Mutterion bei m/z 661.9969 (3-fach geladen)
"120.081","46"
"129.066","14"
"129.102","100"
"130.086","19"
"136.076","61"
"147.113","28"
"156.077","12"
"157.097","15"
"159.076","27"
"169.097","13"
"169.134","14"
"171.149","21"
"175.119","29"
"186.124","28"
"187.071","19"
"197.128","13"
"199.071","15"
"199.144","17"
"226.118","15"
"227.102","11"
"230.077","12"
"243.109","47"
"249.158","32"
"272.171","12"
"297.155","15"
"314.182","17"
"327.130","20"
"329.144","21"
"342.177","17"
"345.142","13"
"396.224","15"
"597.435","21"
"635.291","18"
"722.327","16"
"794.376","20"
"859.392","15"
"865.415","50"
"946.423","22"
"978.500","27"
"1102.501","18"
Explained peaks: y1 = 147.113 | y7 = 635.291 | y8 = 722.327 | y9 = 859.392 | y10 = 946.423 | y12 = 1102.501 | b2 = 129.066 | b3 = 243.109 | b4 = 342.177 | y1-H2O = 129.102 | y1-NH3 = 130.086 | a4 = 314.182 | int. VND = 329.144 | int. EGAS = 345.142
Leading candidate: GANVVVNDLGVSHSGEGASSK
Estimated probability: 0.90
Mods: none
Calculated mass: 1982.9657 Da
Explained intensity: 39%
Cleavages seen: 9 of 20
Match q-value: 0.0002
Precursor neutral mass: 1982.969 Da
Residues the ladder does not order: G1-A2, V5-L9, G10-V11, G15-S20

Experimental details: Sample details: material: conidial surface peptides (trypsin shaving); medium: potato dextrose agar. The protease here was trypsin. Data acquired on Q Exactive HF.